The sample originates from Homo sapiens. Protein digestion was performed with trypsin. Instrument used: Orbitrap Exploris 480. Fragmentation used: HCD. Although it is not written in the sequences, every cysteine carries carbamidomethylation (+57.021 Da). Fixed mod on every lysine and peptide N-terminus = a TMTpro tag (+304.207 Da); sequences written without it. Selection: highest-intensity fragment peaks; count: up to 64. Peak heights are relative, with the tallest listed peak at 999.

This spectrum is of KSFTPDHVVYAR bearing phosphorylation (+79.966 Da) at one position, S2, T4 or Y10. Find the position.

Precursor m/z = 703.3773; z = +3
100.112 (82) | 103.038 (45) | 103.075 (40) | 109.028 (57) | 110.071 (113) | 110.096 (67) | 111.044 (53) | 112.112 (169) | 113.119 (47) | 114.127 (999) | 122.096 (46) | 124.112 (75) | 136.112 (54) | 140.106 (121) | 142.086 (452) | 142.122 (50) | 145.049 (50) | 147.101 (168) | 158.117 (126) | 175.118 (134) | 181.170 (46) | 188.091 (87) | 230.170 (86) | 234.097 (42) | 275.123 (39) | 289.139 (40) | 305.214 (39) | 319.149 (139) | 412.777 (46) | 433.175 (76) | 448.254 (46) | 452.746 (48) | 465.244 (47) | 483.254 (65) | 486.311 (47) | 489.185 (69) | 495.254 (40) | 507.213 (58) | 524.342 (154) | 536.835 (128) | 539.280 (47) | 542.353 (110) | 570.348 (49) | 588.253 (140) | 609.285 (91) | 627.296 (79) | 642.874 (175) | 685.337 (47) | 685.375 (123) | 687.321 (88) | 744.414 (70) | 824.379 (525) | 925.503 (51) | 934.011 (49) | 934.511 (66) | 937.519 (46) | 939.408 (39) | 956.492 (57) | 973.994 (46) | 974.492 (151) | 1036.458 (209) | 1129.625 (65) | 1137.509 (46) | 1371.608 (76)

The position is Y10, as in KSFTPDHVVY[Phospho]AR. Supporting ion data: b6²⁺ at 642.874, y6 at 824.379 and y8 at 1036.458. Fit: Y10, not T4. The evidence from b6²⁺ at 642.874, y6 at 824.379 and y8 at 1036.458 fits Y10 and not S2.

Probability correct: 0.99
Peaks accounted for:
ion	m/z
imm H	110.07
y1	175.12
whole tag	305.21
b2²⁺	412.78
b3²⁺	486.31
y3	489.19
b4²⁺	536.84
y4	588.25
b6²⁺	642.87
y5	687.32
y6	824.38
y7	939.41
y8	1036.46
y9	1137.51
y11	1371.61